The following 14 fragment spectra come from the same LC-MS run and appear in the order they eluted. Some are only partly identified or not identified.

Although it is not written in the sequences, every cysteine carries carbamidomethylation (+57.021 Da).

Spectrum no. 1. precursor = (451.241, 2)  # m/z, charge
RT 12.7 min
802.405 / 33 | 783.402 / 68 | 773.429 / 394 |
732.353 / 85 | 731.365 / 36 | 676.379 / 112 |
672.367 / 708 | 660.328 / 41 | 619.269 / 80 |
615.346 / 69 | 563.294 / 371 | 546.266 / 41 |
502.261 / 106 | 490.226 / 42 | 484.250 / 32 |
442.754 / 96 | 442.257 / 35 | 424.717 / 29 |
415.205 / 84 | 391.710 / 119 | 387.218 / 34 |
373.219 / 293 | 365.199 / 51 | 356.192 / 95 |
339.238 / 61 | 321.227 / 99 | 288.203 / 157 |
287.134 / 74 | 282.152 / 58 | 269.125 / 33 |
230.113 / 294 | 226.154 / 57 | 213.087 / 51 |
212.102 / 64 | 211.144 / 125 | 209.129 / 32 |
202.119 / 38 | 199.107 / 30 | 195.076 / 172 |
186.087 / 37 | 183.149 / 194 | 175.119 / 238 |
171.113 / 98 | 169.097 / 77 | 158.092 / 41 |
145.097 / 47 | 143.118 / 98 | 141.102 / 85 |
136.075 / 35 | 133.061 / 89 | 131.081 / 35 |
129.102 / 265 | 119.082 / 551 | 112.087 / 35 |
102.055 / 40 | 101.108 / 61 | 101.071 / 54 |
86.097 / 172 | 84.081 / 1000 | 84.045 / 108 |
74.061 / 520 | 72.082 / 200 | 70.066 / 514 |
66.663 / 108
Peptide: TQGLEPTR
Estimated confidence: good
Marked peaks: 70.066 = Imm-P; 74.061 = a1; 84.045 = Imm-E-H2O; 86.097 = Imm-L/I; 101.071 = Imm-Q; 102.055 = Imm-E; 112.087 = Imm-R-NH3; 158.092 = y1-NH3; 175.119 = y1; 202.119 = a2; 212.102 = b2-H2O; 213.087 = b2-NH3; 230.113 = b2; 269.125 = b3-H2O; 287.134 = b3; 356.192 = y3-NH3; 373.219 = y3; 391.710 = y7-H2O++; 484.250 = y4-H2O; 502.261 = y4; 615.346 = y5; 672.367 = y6; 783.402 = y7-NH3

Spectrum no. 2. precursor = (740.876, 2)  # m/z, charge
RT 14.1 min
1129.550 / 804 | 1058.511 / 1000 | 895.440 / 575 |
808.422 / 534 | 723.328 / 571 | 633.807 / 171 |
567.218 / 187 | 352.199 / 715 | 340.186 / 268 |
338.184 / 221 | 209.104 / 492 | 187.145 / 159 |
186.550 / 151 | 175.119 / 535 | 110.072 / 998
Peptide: TLHAYSPYHHVR
Estimated confidence: good
Marked peaks: 110.072 = Imm-H; 175.119 = y1; 187.145 = a2; 209.104 = int HA; 352.199 = b3; 633.807 = y10++; 808.422 = y6; 895.440 = y7; 1058.511 = y8; 1129.550 = y9

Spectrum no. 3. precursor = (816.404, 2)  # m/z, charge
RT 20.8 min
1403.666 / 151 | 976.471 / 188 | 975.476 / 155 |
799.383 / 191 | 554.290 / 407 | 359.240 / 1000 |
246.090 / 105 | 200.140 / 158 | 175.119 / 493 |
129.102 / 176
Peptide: no peptide assigned

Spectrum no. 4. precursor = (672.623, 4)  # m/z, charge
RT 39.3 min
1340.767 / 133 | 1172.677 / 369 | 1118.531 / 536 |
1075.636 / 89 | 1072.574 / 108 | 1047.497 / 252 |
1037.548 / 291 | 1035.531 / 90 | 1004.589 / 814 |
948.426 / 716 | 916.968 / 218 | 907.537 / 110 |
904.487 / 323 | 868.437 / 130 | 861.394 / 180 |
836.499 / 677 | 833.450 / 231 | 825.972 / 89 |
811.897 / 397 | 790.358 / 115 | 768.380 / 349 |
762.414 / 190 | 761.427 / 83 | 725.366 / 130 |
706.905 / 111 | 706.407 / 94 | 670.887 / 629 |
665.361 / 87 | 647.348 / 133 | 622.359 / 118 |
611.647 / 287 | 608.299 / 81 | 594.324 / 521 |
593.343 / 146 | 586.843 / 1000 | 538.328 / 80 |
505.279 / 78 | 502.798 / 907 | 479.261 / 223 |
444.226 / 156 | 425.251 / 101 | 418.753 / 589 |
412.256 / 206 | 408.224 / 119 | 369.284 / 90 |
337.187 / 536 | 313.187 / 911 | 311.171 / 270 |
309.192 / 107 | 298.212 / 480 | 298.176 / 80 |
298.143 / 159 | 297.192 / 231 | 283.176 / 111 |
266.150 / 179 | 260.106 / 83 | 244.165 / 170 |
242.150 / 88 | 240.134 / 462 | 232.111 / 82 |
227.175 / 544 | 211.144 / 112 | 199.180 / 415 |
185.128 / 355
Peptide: ALQMPAKPAEPAAAPAPAPAPAQKPAPK
Estimated confidence: good
Marked peaks: 185.128 = b2; 232.111 = int QM-CO; 240.134 = int PAA; 242.150 = int LQ; 244.165 = y2; 260.106 = int QM; 266.150 = int PAP; 297.192 = y3-H2O; 298.176 = y3-NH3; 311.171 = int PAAA; 313.187 = b3; 337.187 = int APAP; 408.224 = int PAAAP; 412.256 = y4; 418.753 = y8++; 425.251 = int PAQK; 444.226 = b4; 479.261 = int PAAAPA; 502.798 = y10++; 505.279 = int PAPAPA; 586.843 = y12++; 593.343 = int PAPAQK; 594.324 = int PAKPAE; 622.359 = y13++; 670.887 = y14++; 706.407 = y15++; 706.905 = y15++ isotope; 825.972 = y18++; 833.450 = b18-H2O++; 836.499 = y8; 907.537 = y9; 1004.589 = y10; 1037.548 = b10; 1172.677 = y12; 1340.767 = y14

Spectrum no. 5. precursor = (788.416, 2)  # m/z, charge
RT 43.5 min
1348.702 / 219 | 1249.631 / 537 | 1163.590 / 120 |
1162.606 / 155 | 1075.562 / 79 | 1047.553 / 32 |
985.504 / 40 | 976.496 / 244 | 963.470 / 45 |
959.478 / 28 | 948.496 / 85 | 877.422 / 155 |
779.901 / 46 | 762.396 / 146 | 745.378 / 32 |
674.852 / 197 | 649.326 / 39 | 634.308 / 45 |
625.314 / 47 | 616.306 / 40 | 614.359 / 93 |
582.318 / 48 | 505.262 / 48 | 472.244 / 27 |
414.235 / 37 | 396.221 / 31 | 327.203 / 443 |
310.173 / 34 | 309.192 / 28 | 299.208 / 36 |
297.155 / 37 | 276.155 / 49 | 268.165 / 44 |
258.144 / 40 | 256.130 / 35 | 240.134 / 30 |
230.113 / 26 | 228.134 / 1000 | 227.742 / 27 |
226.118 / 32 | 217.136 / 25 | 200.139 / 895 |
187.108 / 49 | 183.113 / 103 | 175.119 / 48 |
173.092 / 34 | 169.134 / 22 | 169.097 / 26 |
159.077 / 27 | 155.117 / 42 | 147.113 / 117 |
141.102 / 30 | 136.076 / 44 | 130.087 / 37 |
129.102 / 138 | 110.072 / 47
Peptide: NLVSSVVDKETQEK
Estimated confidence: firm
Marked peaks: 129.102 = y1-H2O; 130.087 = y1-NH3; 147.113 = y1; 169.097 = int VS-H2O; 187.108 = int VS; 200.139 = a2; 228.134 = b2; 230.113 = int TQ; 258.144 = y2-H2O; 276.155 = y2; 299.208 = a3; 309.192 = b3-H2O; 310.173 = b3-NH3; 327.203 = b3; 396.221 = b4-H2O; 414.235 = b4; 472.244 = int VDKE; 505.262 = y4; 582.318 = b6-H2O; 625.314 = y11++; 634.308 = y5; 674.852 = y12++; 745.378 = y6-NH3; 762.396 = y6; 779.901 = prec-NH3++; 877.422 = y7; 959.478 = y8-NH3; 976.496 = y8; 1075.562 = y9; 1162.606 = y10; 1249.631 = y11; 1348.702 = y12

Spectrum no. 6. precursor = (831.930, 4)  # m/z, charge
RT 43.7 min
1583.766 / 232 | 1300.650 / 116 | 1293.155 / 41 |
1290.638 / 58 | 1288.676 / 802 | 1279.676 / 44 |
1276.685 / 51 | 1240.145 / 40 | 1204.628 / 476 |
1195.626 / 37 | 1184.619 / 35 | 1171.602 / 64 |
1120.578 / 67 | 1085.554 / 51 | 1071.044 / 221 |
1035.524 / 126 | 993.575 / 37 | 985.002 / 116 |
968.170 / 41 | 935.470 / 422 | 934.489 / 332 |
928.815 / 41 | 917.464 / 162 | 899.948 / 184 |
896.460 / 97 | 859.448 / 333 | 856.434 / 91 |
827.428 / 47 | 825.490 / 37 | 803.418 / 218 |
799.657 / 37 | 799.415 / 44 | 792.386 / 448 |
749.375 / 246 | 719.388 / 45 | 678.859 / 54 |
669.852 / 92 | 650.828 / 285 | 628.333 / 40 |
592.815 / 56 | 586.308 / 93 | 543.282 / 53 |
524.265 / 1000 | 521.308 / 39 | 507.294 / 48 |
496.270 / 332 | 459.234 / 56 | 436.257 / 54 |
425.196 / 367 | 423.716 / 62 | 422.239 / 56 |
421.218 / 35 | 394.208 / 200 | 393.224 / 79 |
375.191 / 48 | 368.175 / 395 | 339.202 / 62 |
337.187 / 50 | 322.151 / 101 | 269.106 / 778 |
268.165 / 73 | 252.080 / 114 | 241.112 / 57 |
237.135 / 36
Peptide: MHVGVPQPAPAVATVASKPADEPSRPAATGSEAK
Estimated confidence: firm
Marked peaks: 237.135 = int HV; 241.112 = a2; 268.165 = int PAV; 269.106 = b2; 337.187 = int PAPA; 339.202 = int APAV; 368.175 = b3; 375.191 = b7++; 393.224 = int HVGV; 394.208 = int PQPA; 422.239 = int VPQP; 423.716 = b8++; 425.196 = b4; 436.257 = int PAPAV; 459.234 = b9++; 496.270 = a5; 507.294 = int PAPAVA; 524.265 = b5; 543.282 = b11++; 586.308 = y12++; 592.815 = b12++; 628.333 = b13++; 650.828 = y13++; 669.852 = b14-H2O++; 678.859 = b14++; 719.388 = b15-H2O++; 749.375 = b7; 792.386 = y16++; 803.418 = y25+++; 827.428 = prec-H2O++++; 856.434 = y17++; 859.448 = y27+++; 899.948 = y18++; 917.464 = b9; 934.489 = y29+++; 935.470 = y19++; 985.002 = y20++; 1035.524 = y21++; 1071.044 = y22++; 1085.554 = b11; 1120.578 = y23++; 1171.602 = y12; 1184.619 = b12; 1195.626 = y25-H2O++; 1204.628 = y25++; 1240.145 = y26++; 1288.676 = y27++; 1300.650 = y13; 1583.766 = y16

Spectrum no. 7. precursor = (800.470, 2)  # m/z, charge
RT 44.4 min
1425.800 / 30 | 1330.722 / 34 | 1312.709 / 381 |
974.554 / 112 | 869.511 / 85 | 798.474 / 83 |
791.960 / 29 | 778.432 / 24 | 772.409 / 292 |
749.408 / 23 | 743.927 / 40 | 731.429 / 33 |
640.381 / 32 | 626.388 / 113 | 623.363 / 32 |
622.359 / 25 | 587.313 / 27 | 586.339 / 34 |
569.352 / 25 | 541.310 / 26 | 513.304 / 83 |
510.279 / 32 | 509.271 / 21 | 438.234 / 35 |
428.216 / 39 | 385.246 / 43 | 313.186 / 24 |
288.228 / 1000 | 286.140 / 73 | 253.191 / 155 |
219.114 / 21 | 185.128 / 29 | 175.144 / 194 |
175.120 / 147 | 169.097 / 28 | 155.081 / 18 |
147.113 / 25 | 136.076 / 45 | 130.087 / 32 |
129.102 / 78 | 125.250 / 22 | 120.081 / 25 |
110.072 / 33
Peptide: ISLAQVRESEKALR
Estimated confidence: speculative
Marked peaks: 175.120 = y1; 313.186 = int LAQ; 385.246 = b4; 513.304 = b5; 743.927 = y13++; 791.960 = prec-NH3++; 1312.709 = b12; 1425.800 = b13

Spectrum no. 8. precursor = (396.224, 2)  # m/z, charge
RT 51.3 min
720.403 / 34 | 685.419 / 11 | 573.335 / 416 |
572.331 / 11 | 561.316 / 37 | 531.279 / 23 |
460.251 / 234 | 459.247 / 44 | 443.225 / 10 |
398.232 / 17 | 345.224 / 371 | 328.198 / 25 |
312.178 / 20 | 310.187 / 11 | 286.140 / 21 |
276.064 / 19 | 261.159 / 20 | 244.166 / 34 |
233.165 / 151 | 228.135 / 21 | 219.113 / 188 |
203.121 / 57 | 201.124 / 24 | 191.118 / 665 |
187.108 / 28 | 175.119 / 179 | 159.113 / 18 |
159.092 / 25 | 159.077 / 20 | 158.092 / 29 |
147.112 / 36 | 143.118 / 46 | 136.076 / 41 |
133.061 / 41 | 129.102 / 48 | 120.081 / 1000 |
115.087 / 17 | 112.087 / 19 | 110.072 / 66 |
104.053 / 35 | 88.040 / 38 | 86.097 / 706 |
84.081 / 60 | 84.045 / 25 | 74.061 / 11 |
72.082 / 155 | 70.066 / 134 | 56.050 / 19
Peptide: AFLDGLR
Estimated confidence: fair
Marked peaks: 86.097 = Imm-L/I; 88.040 = Imm-D; 112.087 = Imm-R-NH3; 120.081 = Imm-F; 158.092 = y1-NH3; 175.119 = y1; 191.118 = a2; 219.113 = b2; 233.165 = int FL-CO; 261.159 = int FL; 286.140 = int LDG; 328.198 = y3-NH3; 345.224 = y3; 443.225 = y4-NH3; 460.251 = y4; 573.335 = y5; 720.403 = y6

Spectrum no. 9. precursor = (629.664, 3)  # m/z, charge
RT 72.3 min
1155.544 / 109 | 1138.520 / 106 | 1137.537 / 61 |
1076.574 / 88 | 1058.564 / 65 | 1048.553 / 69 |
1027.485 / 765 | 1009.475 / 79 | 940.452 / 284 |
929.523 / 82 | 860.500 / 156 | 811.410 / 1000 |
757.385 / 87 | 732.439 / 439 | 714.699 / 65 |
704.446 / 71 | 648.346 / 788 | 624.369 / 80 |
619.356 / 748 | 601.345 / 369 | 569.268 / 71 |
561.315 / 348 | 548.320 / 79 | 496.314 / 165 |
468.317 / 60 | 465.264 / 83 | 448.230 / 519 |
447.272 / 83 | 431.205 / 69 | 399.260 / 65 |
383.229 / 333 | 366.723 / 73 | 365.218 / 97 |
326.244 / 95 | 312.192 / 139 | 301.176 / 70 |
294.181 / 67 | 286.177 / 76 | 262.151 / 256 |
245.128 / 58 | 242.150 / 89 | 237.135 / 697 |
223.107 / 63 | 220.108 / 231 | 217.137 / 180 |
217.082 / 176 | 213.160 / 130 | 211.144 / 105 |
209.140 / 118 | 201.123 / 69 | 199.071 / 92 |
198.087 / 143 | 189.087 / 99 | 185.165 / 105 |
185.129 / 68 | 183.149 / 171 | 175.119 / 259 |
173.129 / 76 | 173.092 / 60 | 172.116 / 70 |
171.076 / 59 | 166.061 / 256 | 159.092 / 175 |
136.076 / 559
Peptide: VHPITALQSEYSLWSR
Estimated confidence: firm
Marked peaks: 136.076 = Imm-Y; 159.092 = Imm-W; 173.092 = int TA; 173.129 = int SL-CO; 175.119 = y1; 183.149 = int PI-CO; 185.129 = int AL; 189.087 = int SE-CO; 199.071 = int SE-H2O; 201.123 = int SL; 209.140 = a2; 211.144 = int PI; 217.082 = int SE; 237.135 = b2; 242.150 = int LQ; 245.128 = y2-NH3; 262.151 = y2; 286.177 = int ITA; 294.181 = int PIT-H2O; 301.176 = b6-H2O++; 312.192 = int PIT; 366.723 = b7++; 383.229 = int PITA; 399.260 = int ITAL; 431.205 = y3-NH3; 447.272 = b4; 448.230 = y3; 465.264 = b9-H2O++; 496.314 = int PITAL; 548.320 = b5; 561.315 = y4; 569.268 = y9-H2O++; 601.345 = b6-H2O; 619.356 = b6; 624.369 = int PITALQ; 648.346 = y5; 704.446 = a7; 732.439 = b7; 811.410 = y6; 860.500 = b8; 929.523 = b9-H2O; 940.452 = y7; 1009.475 = y8-H2O; 1027.485 = y8; 1058.564 = b10-H2O; 1076.574 = b10; 1137.537 = y9-H2O; 1138.520 = y9-NH3; 1155.544 = y9

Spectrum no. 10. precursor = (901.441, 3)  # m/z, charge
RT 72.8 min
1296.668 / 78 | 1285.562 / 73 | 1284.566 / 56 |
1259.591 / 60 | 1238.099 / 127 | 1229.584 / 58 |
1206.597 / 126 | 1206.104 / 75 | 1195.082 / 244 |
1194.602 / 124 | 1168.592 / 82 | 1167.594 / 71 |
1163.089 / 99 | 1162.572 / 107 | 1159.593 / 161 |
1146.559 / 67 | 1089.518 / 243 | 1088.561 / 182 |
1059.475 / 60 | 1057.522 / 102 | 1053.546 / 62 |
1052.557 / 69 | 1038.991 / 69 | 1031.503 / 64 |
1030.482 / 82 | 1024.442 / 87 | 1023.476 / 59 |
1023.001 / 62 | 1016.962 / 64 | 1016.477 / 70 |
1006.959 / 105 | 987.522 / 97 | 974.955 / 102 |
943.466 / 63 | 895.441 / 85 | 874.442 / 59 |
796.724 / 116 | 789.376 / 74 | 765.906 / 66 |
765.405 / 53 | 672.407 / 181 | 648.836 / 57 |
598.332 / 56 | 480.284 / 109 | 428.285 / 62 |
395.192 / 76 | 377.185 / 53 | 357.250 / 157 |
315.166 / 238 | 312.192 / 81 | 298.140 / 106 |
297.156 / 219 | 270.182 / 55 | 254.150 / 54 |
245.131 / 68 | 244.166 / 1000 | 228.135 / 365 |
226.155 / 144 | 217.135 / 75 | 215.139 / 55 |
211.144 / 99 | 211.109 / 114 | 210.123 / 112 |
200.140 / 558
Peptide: QVSPITQM(+15.99)AGTFEHATGEEPFALPK
Estimated confidence: firm
Marked peaks: 200.140 = a2; 210.123 = b2-H2O; 211.109 = b2-NH3; 211.144 = int PI; 215.139 = int IT; 217.135 = int PF-CO; 226.155 = y2-H2O; 228.135 = b2; 244.166 = y2; 245.131 = int PF; 297.156 = b3-H2O; 298.140 = b3-NH3; 312.192 = int PIT; 315.166 = b3; 357.250 = y3; 377.185 = int AGTF; 395.192 = b4-NH3; 428.285 = y4; 648.836 = y12++; 672.407 = y6; 796.724 = y22+++; 895.441 = prec-H2O+++; 974.955 = y18++; 987.522 = y9; 1006.959 = b19-H2O++; 1030.482 = y19-NH3++; 1038.991 = y19++; 1088.561 = y10; 1089.518 = y20++; 1159.593 = y11; 1194.602 = y22++; 1206.104 = y23-CH4SO++; 1206.597 = y23-CH4SO++ isotope; 1229.584 = y23-NH3++; 1238.099 = y23++; 1259.591 = b12-H2O; 1296.668 = y12

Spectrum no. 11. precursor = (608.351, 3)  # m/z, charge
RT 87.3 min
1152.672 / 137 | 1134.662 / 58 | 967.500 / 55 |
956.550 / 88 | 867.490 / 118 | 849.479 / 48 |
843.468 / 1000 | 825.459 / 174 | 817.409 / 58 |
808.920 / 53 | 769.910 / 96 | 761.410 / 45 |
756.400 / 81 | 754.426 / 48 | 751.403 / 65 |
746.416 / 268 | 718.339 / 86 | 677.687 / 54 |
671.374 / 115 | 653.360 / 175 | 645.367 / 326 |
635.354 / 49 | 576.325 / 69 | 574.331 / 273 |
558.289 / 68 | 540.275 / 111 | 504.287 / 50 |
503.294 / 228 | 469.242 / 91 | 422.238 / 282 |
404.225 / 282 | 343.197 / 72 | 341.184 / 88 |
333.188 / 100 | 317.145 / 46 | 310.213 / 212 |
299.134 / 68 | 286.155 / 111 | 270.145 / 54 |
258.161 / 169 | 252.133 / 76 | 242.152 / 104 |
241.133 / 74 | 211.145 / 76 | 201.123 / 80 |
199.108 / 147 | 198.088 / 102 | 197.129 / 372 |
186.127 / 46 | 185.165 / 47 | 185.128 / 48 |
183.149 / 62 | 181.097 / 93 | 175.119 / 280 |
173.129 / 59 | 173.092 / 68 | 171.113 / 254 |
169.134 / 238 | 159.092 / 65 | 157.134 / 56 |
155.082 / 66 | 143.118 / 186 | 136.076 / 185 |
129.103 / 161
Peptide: GSATGLALPVLPTAAVASAR
Estimated confidence: firm
Marked peaks: 143.118 = int GL-CO; 155.082 = int AT-H2O; 157.134 = int LA-CO; 169.134 = int PV-CO; 171.113 = int GL; 173.092 = int AT; 175.119 = y1; 181.097 = int PT-H2O; 183.149 = int LP-CO; 185.128 = int LA; 197.129 = int PV; 198.088 = b3-H2O; 199.108 = int PT; 211.145 = int LP; 242.152 = int GLA; 252.133 = int PTA-H2O; 270.145 = int PTA; 299.134 = b4-H2O; 310.213 = int LPV; 317.145 = b4; 333.188 = y3; 341.184 = int PTAA; 343.197 = int ATGL; 404.225 = y4; 422.238 = y9++; 469.242 = b6-H2O; 503.294 = y5; 540.275 = b7-H2O; 558.289 = b7; 574.331 = y6; 645.367 = y7; 653.360 = b8-H2O; 671.374 = b8; 746.416 = y8; 825.459 = y9-H2O; 843.468 = y9; 849.479 = b10-H2O; 867.490 = b10; 956.550 = y10; 1134.662 = y12-H2O; 1152.672 = y12

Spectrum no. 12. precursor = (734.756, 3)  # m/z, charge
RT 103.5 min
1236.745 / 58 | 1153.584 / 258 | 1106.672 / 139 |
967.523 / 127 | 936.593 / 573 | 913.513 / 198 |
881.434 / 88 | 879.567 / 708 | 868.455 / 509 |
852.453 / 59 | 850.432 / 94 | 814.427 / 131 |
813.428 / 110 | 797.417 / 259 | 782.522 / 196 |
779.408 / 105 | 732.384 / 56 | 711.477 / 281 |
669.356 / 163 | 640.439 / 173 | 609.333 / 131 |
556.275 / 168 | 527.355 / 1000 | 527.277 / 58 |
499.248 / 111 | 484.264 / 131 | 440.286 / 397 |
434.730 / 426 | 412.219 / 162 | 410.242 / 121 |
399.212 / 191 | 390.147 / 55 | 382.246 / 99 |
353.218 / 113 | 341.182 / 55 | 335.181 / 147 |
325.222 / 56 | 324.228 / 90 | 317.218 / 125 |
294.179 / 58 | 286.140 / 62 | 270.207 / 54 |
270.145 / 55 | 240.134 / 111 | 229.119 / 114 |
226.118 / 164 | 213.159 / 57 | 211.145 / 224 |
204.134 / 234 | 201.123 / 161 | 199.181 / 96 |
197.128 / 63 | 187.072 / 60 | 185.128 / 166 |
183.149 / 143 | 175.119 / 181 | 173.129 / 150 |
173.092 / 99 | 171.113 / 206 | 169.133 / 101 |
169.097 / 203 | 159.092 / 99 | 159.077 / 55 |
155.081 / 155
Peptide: PATAASGLQAVEGLGPAALPLLGK
Estimated confidence: good
Marked peaks: 155.081 = int GP; 159.077 = int AS; 169.097 = b2; 171.113 = int GL; 173.092 = int AT; 183.149 = int LP-CO; 185.128 = int AL; 187.072 = int EG; 201.123 = int VE-CO; 204.134 = y2; 211.145 = int LP; 226.118 = int GPA; 229.119 = int VE; 240.134 = int PAA; 270.145 = b3; 286.140 = int VEG; 317.218 = y3; 324.228 = int LPL; 341.182 = b4; 353.218 = int PAAL; 412.219 = b5; 440.286 = y9++; 499.248 = b6; 527.355 = y5; 556.275 = b7; 640.439 = y6; 669.356 = b8; 711.477 = y7; 779.408 = b9-H2O; 782.522 = y8; 797.417 = b9; 868.455 = b10; 879.567 = y9; 936.593 = y10; 967.523 = b11; 1153.584 = b13

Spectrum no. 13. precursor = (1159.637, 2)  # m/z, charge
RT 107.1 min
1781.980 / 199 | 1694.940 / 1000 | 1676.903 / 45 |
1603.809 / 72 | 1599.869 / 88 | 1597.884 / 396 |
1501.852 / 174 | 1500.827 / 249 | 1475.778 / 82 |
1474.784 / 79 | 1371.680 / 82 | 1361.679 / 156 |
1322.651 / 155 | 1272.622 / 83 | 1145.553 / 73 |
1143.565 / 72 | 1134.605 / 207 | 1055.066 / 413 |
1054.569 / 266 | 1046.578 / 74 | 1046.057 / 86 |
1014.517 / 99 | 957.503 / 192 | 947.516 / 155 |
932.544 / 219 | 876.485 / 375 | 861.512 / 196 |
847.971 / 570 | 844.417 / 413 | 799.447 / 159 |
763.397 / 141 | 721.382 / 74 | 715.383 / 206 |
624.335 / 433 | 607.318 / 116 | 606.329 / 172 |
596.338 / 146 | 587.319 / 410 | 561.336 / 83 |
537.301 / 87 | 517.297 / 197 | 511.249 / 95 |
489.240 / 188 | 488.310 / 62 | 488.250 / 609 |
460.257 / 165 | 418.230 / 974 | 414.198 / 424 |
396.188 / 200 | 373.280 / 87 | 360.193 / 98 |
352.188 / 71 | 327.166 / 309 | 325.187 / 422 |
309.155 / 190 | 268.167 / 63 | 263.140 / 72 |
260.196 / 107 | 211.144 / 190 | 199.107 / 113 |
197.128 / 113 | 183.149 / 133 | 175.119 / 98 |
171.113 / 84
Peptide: PLPTQSPPPGLVSDAPLYDLLK
Estimated confidence: good
Marked peaks: 183.149 = a2; 211.144 = b2; 260.196 = y2; 268.167 = int PGL; 309.155 = int PTQ-H2O; 327.166 = int PTQ; 373.280 = y3; 414.198 = int PTQS; 488.310 = y4; 511.249 = int PTQSP; 537.301 = b5; 561.336 = int PPPGLV; 596.338 = a6; 606.329 = b6-H2O; 607.318 = b6-NH3; 624.335 = b6; 721.382 = b7; 799.447 = y15++; 847.971 = y16++; 861.512 = y7; 932.544 = y8; 1046.057 = y20-NH3++; 1054.569 = y20++; 1055.066 = y20++ isotope; 1134.605 = y10; 1500.827 = y14; 1597.884 = y15; 1676.903 = y16-H2O; 1694.940 = y16; 1781.980 = y17

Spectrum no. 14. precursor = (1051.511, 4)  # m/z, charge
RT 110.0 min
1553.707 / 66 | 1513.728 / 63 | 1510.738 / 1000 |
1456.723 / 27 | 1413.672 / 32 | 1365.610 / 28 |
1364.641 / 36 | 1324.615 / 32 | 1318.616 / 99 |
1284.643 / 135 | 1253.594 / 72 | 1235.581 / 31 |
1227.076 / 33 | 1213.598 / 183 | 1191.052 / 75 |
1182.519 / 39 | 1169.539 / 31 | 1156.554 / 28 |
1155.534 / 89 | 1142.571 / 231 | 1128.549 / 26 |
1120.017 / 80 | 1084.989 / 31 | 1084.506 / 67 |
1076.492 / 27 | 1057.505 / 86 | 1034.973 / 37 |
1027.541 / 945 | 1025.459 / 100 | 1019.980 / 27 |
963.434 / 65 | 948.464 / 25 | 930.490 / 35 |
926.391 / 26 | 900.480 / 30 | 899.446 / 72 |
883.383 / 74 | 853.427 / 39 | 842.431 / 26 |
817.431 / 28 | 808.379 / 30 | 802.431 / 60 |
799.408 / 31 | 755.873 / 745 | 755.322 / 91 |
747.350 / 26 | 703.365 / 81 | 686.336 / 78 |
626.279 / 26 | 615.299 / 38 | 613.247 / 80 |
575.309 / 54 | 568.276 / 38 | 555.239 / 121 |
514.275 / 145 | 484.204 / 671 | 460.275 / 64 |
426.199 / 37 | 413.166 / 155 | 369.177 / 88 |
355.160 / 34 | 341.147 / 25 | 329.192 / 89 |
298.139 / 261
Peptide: AAPDAEAEGNVDLAEELKDELEAVGGVPEAADPQVQDALEK
Estimated confidence: good
Marked peaks: 298.139 = int PEA; 341.147 = int DPQ; 355.160 = b4; 369.177 = int PEAA; 413.166 = int PDAE; 426.199 = b5; 460.275 = y4; 484.204 = int PDAEA; 514.275 = y9++; 555.239 = b6; 568.276 = int PQVQD; 575.309 = y5; 613.247 = int PDAEAE; 626.279 = b7; 686.336 = y6-NH3; 703.365 = y6; 755.322 = b8; 755.873 = y14++; 802.431 = y7; 853.427 = y17-H2O++; 926.391 = b10; 930.490 = y8; 1025.459 = b11; 1027.541 = y9; 1142.571 = y10; 1155.534 = b22++; 1191.052 = b23++; 1213.598 = y11; 1284.643 = y12; 1324.615 = b14; 1413.672 = y13; 1510.738 = y14

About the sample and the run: Derived from Myxococcus xanthus DK 1622. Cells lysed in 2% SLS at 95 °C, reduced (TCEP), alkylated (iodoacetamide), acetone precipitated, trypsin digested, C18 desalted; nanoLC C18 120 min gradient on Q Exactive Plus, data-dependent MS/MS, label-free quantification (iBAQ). Sample details: strain: DK1622 derivative. The sample was digested using trypsin.